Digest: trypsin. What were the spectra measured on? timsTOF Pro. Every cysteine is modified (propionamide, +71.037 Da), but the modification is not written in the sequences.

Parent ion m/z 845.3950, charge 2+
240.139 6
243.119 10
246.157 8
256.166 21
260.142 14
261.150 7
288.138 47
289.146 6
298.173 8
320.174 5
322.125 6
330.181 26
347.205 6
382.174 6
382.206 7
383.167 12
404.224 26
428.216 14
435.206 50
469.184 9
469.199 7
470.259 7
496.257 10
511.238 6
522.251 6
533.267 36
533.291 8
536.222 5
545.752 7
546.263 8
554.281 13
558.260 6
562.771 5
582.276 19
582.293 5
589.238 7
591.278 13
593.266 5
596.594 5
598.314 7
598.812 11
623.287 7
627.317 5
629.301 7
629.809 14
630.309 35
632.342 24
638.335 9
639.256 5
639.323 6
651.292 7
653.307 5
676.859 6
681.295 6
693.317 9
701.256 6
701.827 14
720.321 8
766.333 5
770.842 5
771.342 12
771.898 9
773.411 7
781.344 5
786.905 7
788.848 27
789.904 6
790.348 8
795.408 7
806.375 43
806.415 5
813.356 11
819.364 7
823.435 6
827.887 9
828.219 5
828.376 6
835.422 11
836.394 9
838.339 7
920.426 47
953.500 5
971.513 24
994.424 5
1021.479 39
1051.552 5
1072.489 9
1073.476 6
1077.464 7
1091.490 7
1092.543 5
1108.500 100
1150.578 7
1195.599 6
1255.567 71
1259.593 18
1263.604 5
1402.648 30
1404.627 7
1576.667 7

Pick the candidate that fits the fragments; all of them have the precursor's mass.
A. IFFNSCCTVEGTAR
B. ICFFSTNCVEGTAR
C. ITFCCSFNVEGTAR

Option B: ICFFSTNCVEGTAR. b and y ions matched in the spectrum: 7 for A, 18 for B and 7 for C.

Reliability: almost certain
Fragment annotation: 246.157 [y2], 260.142 [a2], 288.138 [b2], 330.181 [y3-NH3], 347.205 [y3], 382.174 [FFS internal], 404.224 [y4], 435.206 [b3], 511.238 [y9^2], 533.267 [y5], 545.752 [y10-H2O^2], 554.281 [a4], 582.276 [b4], 632.342 [y6], 651.292 [b5-H2O], 693.317 [y12-NH3^2], 701.827 [y12^2], 788.848 [y13^2], 806.375 [y7], 836.394 [parent-H2O^2], 920.426 [y8], 1021.479 [y9], 1091.490 [y10-NH3], 1108.500 [y10], 1255.567 [y11], 1402.648 [y12], 1576.667 [y13]